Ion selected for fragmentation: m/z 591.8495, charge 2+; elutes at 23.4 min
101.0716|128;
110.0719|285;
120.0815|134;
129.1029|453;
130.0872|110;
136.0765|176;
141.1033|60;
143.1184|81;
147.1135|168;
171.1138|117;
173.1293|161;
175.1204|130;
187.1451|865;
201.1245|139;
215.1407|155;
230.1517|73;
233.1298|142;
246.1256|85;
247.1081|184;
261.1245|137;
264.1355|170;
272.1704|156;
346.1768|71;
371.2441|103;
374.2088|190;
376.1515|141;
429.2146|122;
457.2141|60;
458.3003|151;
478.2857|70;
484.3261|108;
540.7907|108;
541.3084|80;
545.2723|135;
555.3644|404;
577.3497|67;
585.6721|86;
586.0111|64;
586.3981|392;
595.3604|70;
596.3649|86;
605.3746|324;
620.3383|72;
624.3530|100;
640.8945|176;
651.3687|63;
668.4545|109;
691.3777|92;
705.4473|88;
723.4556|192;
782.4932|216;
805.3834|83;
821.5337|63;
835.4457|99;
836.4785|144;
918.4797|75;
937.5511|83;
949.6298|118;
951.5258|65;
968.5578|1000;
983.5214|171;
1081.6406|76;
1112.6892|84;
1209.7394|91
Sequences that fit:
1. TIGENIAIVPR	99%
Mods: none
Error: +6.4 ppm
Share of listed intensity explained: 33%
Backbone bonds with an ion: 9 of 10
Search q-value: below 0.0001
Protein match: Quaternary amine transport ATP-binding protein (DEACI_1146, A0A8S0VW89)
Location: 93-103
Order not fixed by the main ion series: G3-E4
Peak identities:
101.0716|128 none;
110.0719|285 none;
120.0815|134 none;
129.1029|453 none;
130.0872|110 none;
136.0765|176 none;
141.1033|60 none;
143.1184|81 none;
147.1135|168 none;
171.1138|117 none;
173.1293|161 none;
175.1204|130 y1;
187.1451|865 a2;
201.1245|139 none;
215.1407|155 b2;
230.1517|73 none;
233.1298|142 none;
246.1256|85 none;
247.1081|184 none;
261.1245|137 none;
264.1355|170 none;
272.1704|156 y2;
346.1768|71 none;
371.2441|103 y3;
374.2088|190 none;
376.1515|141 none;
429.2146|122 none;
457.2141|60 none;
458.3003|151 none;
478.2857|70 none;
484.3261|108 y4;
540.7907|108 none;
541.3084|80 none;
545.2723|135 none;
555.3644|404 y5;
577.3497|67 none;
585.6721|86 none;
586.0111|64 none;
586.3981|392 none;
595.3604|70 none;
596.3649|86 none;
605.3746|324 none;
620.3383|72 none;
624.3530|100 none;
640.8945|176 none;
651.3687|63 none;
668.4545|109 y6;
691.3777|92 none;
705.4473|88 none;
723.4556|192 none;
782.4932|216 y7;
805.3834|83 none;
821.5337|63 none;
835.4457|99 none;
836.4785|144 none;
918.4797|75 none;
937.5511|83 none;
949.6298|118 none;
951.5258|65 y9-NH3;
968.5578|1000 y9;
983.5214|171 none;
1081.6406|76 y10;
1112.6892|84 none;
1209.7394|91 none
Apparently also in the isolation window: QYTVAPYLIHPLTKK, charge 3, m/z 591.35; its peaks: y1 147.1135, y5 586.3981, y6 723.4556, y8 949.6298, y9 1112.6892, y10 1209.7394

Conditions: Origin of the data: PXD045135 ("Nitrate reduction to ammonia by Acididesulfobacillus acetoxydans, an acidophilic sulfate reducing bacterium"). Source organism: Acididesulfobacillus acetoxydans. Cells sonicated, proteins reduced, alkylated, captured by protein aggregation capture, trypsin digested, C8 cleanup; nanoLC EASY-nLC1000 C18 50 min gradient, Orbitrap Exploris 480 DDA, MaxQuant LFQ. The sample: strain: DSM 29876; material: cells; medium: anoxic basal medium with glycerol and yeast extract; time: mid-exponential phase; treatment: nitrate as electron acceptor (20 mM nitrate). Digestion of the proteins employed trypsin. Acquired on Orbitrap Exploris 480 with HCD.